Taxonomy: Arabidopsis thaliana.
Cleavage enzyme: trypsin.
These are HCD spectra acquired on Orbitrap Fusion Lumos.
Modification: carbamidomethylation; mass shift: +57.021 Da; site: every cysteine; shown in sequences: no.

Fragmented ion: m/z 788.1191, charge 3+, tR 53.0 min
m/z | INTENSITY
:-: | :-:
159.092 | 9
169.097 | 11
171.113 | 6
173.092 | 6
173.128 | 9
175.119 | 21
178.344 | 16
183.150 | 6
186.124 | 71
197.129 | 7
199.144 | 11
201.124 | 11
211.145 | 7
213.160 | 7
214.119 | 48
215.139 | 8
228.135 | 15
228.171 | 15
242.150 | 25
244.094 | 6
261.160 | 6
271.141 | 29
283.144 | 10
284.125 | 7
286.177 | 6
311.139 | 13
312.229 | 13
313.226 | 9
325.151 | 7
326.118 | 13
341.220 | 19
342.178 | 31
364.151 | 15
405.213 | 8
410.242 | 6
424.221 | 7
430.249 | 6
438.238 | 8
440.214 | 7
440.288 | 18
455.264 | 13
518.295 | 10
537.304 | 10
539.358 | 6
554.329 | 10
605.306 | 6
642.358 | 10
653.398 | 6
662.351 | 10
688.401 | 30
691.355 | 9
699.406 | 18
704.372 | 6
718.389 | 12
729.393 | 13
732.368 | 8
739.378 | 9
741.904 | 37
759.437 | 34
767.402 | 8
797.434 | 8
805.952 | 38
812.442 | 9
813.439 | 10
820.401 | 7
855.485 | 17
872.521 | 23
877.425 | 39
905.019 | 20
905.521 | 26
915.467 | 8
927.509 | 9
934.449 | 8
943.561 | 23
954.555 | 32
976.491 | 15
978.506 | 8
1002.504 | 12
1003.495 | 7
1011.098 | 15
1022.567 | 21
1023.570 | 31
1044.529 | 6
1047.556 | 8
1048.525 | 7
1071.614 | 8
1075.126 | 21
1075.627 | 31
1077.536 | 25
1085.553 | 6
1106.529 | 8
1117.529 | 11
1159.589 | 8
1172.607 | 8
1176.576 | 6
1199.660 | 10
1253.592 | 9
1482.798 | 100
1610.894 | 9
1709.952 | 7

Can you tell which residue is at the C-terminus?
Arginine, i.e. R.

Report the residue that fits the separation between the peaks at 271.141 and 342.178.
The gap amounts to 71.037; the matching residue is alanine (A) at residue mass 71.037.

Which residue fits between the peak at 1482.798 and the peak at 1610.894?
The gap amounts to 128.096; the matching residue is lysine (K) at residue mass 128.095.

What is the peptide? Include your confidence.
NVGALVVVKPGEQQALAGIITER
Confidence: 99%

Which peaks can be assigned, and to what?
175.119: y1
405.213: y3
518.295: y4
688.401: y6
759.437: y7
872.521: y8
943.561: y9
1071.614: y10
1482.798: y14
741.904: y14 2+
1610.894: y15
805.952: y15 2+
1709.952: y16
855.485: y16 2+
905.019: y17 2+
954.555: y18 2+
1011.098: y19 2+
1075.126: y21 2+
214.119: b2
271.141: b3
342.178: b4
455.264: b5
554.329: b6
653.398: b7
797.434: y15-NH3 2+
325.151: b4-NH3
438.238: b5-NH3
537.304: b6-NH3
186.124: a2
171.113: internal-GI
197.129: internal-IT-H2O
199.144: internal-VV
213.160: internal-LV
215.139: internal-IT
228.135: internal-VGA
228.171: internal-VK
242.150: internal-GAL
284.125: internal-PGE
312.229: internal-LVV
341.220: internal-VGAL
905.521: y17 2+ M+1
1075.627: y21 2+ M+1

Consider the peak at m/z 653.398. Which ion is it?
m/z 653.398, ion b7, the first 7 residues (NVGALVV), charge 1+.